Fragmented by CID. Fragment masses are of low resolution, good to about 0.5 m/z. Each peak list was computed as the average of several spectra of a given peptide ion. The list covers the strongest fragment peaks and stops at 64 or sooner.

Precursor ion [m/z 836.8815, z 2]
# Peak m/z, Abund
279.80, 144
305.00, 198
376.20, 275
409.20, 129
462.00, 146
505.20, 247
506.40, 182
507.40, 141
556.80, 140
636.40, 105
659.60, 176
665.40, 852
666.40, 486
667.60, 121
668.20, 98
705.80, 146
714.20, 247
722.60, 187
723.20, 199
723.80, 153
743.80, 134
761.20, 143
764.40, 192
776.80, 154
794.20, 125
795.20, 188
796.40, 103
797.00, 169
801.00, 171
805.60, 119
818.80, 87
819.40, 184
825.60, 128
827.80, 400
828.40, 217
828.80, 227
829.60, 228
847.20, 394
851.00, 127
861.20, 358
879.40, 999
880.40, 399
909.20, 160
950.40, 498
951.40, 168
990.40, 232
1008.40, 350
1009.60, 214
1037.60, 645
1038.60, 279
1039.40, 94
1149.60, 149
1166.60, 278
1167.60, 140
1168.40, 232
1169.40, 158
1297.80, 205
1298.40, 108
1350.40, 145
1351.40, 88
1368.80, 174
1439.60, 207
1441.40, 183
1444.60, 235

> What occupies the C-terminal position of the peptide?
That is lysine (K).

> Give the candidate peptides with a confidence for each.
VEFMESADVC(cam)SLASK
Match confidence: 99%

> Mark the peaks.
376.20: b3, 505.20: y5, 665.40: y6, 666.40: y6 iso1, 723.20: b6, 764.40: y7, 794.20: b7, 827.80: p-H2O(2+), 879.40: y8, 880.40: y8 iso1, 909.20: b8, 950.40: y9, 951.40: y9 iso1, 990.40: b9-H2O, 1008.40: b9, 1009.60: b9 iso1, 1037.60: y10, 1038.60: y10 iso1, 1166.60: y11, 1167.60: y11 iso1, 1168.40: b10, 1169.40: b10 iso1, 1439.60: b13, 1444.60: y13

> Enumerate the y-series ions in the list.
y5, y6, y7, y8, y9, y10, y11 and y13.

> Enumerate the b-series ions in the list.
b3, b6, b7, b8, b9, b10 and b13.